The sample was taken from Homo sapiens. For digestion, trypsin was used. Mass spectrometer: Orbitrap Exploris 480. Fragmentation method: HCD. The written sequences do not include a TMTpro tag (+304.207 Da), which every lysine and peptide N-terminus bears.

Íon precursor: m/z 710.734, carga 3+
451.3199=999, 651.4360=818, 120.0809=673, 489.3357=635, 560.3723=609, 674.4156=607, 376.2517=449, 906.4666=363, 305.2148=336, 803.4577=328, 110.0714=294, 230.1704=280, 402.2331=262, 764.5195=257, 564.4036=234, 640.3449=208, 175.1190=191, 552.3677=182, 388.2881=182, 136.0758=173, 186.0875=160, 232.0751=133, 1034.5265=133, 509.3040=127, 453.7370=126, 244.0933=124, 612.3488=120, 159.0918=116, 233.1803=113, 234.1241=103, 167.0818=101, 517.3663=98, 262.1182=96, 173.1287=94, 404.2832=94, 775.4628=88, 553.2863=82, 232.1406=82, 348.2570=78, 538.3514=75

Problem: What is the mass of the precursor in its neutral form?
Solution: Multiplying (m/z − 1.00728) by 3 gives a neutral mass of 2129.180 Da.

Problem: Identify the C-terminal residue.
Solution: Residue: lysine (K).

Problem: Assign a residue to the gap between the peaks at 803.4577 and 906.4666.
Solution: The separation is 103.0089, consistent with cysteine (C) at residue mass 103.0092.

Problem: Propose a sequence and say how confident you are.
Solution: {"AIANECQANFISIK": "near certain, 99%"}

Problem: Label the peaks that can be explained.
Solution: immonium F at 120.0809, internal AN at 186.0875, internal CQ at 232.0751, internal NF-CO at 234.1241, internal NE at 244.0933, internal NF at 262.1182, whole tag at 305.2148, a1 at 348.2570, b1 at 376.2517, y1 at 451.3199, b2 at 489.3357, b3 at 560.3723, y2 at 564.4036, y3 at 651.4360, b4 at 674.4156, y4 at 764.5195, a5 at 775.4628, b5 at 803.4577, b6 at 906.4666, b7 at 1034.5265

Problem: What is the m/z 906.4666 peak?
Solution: Peak at m/z 906.4666, assigned b6: the first 6 residues (AIANEC), charge 1+.